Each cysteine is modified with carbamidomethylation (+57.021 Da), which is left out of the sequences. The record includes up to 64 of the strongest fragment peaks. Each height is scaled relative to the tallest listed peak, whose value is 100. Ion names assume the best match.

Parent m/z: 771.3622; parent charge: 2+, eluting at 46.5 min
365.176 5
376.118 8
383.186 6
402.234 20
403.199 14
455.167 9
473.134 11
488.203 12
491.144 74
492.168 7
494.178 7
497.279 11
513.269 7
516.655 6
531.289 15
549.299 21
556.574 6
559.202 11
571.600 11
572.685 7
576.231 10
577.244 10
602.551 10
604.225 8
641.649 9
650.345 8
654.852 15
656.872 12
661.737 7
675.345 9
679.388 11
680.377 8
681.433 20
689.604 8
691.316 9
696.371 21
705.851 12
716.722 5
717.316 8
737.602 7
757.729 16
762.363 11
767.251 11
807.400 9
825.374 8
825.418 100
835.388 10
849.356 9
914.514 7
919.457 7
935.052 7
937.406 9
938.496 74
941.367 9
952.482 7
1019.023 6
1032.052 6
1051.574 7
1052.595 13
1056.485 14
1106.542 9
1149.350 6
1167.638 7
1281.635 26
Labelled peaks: 825.418 = y7, 938.496 = y8, 491.144 = b4, 1281.635 = y11, 549.299 = y5, 696.371 = y6, 402.234 = y4, 531.289 = y5-H2O, 403.199 = internal FPSA, 705.851 = y12++, 762.363 = p-H2O++, 473.134 = b4-H2O, 576.231 = a5, 807.400 = y7-H2O, 376.118 = b3, 717.316 = b6, 604.225 = b5, 1051.574 = y9
Top candidate: MEDDLLEFFPSAK (0.99)
Mods: none
Calculated monoisotopic mass: 1540.7119 Da
Cleavages seen: 9 of 12
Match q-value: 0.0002
Measured neutral mass: 1540.710 Da
Order taken from the database: P10-K13

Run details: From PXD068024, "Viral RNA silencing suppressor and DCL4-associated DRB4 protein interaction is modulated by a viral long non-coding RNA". Material from Nicotiana benthamiana was analysed. Sample conditions: material: leaf; treatment: TurboID-EYFP-p14 (bait); extract: streptavidin enrichment of biotinylated proteins; dose: 200 µM biotin; time: 40 h post-infiltration plus 6 h biotin; method: timsTOF Pro 2, DDA. Cleavage enzyme: trypsin.